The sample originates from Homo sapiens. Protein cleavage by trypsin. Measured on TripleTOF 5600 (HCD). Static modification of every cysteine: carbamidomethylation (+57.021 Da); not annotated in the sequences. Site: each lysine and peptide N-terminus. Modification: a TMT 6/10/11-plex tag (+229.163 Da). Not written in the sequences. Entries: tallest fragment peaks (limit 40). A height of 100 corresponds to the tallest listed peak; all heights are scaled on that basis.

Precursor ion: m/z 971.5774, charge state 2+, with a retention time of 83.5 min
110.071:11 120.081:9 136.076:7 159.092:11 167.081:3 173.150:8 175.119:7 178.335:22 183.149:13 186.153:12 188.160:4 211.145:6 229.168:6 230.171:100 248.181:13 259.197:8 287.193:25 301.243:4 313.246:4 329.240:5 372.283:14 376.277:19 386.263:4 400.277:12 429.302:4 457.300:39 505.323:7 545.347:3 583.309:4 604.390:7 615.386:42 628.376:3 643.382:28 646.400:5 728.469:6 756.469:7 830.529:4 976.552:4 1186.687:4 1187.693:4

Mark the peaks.
immonium W at 159.092 | whole tag at 230.171 | a1 at 259.197 | b1 at 287.193 | a2 at 372.283 | y1 at 376.277 | b2 at 400.277 | a3 at 429.302 | b3 at 457.300 | y2 at 505.323 | int(PIGSLD) at 583.309 | y3 at 604.390 | a4 at 615.386 | b4 at 643.382 | a5 at 728.469 | b5 at 756.469 | y7 at 976.552 | y9 at 1186.687 | y9 M+1 at 1187.693

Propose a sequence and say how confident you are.
GIGWIPIGSLDVEK (confidence 0.99)

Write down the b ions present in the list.
b1, b2, b3, b4 and b5.